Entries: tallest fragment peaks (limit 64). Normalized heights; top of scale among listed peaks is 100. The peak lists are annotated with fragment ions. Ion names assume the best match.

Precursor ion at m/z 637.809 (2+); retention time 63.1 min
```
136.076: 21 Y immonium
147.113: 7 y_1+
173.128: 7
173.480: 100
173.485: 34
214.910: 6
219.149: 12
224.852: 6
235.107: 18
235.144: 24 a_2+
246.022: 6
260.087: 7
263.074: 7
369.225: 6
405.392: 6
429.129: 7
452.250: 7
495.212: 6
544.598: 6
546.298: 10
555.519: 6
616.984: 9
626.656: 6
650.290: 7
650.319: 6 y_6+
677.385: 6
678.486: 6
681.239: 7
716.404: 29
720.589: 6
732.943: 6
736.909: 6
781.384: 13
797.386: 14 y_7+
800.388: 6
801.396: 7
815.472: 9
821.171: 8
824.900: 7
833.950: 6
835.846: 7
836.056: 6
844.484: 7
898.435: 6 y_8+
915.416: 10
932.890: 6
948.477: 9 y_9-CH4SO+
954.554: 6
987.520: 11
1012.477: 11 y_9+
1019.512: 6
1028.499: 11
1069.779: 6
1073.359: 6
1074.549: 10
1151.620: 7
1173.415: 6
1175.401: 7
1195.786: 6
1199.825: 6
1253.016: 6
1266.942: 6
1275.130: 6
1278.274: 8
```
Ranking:
#1 VYNTFDAM(+15.99)GLK 90%
Modifications: oxidation on M8 | Calculated mass: 1273.6013 Da | Matched intensity: 15% | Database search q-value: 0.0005 | Source protein: RNA helicase (CHLRE_03g199647v5, A0A2K3DZM1) | Residues: 24-34 | Neutral mass: 1273.603 Da
Probable co-eluting peptide: LSSGDVGLGLNSR/2 at m/z 637.84, with 546.298: y_5+; 716.404: y_7+; 815.472: y_8+; 987.520: y_10+; 1074.549: y_11+

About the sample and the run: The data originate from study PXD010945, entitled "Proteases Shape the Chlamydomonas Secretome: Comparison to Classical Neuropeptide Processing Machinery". The sample material stems from Chlamydomonas reinhardtii. Soluble secretome of mating Chlamydomonas reinhardtii gametes (plus and minus mixed) was analysed to find proteases and cleaved extracellular matrix proteins such as pherophorins. Proteins were fractionated by SDS-PAGE gel slices and identified by LC-MS/MS. Runs are replicate secretome preparations without a comparison between conditions. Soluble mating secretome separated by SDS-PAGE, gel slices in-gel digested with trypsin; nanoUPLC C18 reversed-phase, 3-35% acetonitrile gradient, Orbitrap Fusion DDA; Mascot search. Experimental condition: material: soluble secretome of mating gametes; extract: SDS-PAGE gel slice, tryptic digest. Digested with trypsin. Fragmentation by HCD; spectra measured on Orbitrap Fusion.